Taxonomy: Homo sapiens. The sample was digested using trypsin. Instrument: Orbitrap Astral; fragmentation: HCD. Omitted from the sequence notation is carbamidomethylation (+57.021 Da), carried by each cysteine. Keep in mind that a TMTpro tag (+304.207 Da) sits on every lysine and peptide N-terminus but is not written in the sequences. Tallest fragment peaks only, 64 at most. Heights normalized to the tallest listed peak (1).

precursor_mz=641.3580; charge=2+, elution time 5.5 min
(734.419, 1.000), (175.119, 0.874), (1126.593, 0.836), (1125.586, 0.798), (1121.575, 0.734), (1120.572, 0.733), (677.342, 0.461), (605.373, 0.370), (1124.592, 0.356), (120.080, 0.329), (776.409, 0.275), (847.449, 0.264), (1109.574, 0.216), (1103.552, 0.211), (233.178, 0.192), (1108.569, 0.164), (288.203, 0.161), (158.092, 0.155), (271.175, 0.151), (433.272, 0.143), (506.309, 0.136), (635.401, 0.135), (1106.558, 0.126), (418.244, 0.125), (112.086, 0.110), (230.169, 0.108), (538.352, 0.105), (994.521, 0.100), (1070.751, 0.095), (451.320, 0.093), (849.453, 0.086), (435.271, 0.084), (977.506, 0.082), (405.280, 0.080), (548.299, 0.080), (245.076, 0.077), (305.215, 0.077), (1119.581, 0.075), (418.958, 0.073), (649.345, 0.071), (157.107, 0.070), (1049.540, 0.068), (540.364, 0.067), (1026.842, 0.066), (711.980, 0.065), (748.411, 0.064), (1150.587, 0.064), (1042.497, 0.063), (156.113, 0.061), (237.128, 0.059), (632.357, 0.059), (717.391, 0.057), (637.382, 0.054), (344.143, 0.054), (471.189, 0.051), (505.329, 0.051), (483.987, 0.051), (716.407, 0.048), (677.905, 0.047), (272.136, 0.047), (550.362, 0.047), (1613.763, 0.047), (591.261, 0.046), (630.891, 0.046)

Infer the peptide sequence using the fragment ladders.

For precursor m/z 641.3580 and charge 2+: neutral mass 1280.701 Da.

y ladder, starting at 19.018 for water plus a proton, read from the C-terminus:
y1 175.119: +156.101 = R
y2 288.203: +113.084 = L/I
y3 435.271: +147.068 = F
y4 506.309: +71.038 = A
y5 605.373: +99.064 = V
y6 734.419: +129.046 = E
y7 849.453: +115.034 = D
Difference between MH+ and the last y ion: 432.26 = Q with the terminal +304.21

Starting from a proton (1.007), the b series reads from the N-terminus:
b1 433.272: +432.265 = Q with the terminal +304.21
b2 548.299: +115.027 = D
b3 677.342: +129.043 = E
b4 776.409: +99.067 = V
b5 847.449: +71.040 = A
b6 994.521: +147.072 = F
Step from the final b ion to the whole peptide (MH+ - H2O): 269.18 = possibly L/I + R (order not shown)

The match is QDEVAFLR (calculated mass 1280.705 Da). Caveat: nothing in these steps tells L from I.

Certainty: high
Labelled peaks: Imm-R-NH3 112.086, Imm-F 120.080, y1-H2O 157.107, y1-NH3 158.092, y1 175.119, int(DE) 245.076, y2-NH3 271.175, y2 288.203, tag ion 305.215, int(DEV) 344.143, a1 405.280, y3-NH3 418.244, b1 433.272, y3 435.271, y4 506.309, b2 548.299, y5 605.373, precursor-H2O 2+ 632.357, a3 649.345, b3 677.342, y6-H2O 716.407, y6-NH3 717.391, y6 734.419, a4 748.411, b4 776.409, b5 847.449, y7 849.453, b6 994.521